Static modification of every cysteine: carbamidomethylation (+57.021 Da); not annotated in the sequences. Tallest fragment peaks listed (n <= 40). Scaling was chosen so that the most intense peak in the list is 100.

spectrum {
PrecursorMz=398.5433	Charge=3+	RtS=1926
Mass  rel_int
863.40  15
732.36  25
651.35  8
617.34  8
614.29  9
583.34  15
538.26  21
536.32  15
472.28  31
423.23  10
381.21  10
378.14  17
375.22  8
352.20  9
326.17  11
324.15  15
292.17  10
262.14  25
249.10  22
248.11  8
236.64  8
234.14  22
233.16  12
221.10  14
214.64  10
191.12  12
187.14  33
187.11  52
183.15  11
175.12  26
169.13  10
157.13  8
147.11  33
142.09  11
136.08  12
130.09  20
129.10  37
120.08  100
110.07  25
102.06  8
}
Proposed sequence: DVQHELPLDK, 90%
Modifications: none; Elemental formula: C52H84N14O18; Explained intensity: 34%; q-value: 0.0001; Taxon: Homo sapiens; Observed mass: 1192.608 Da
Peaks accounted for:
y1	147.11
y2	262.14
y3	375.22
y4	472.28
y4++	236.64
y1-H2O	129.10
y1-NH3	130.09
a2	187.11
int PLD	326.17
imm(E)	102.06
imm(H)	110.07

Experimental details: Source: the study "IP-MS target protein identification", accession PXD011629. Recorded for this sample: material: SDS-PAGE gel band of immunoprecipitate; treatment: immunoprecipitation with monoclonal antibody; extract: antibody pull-down, in-gel digest. Cleavage enzyme: trypsin. Fragmentation used: HCD.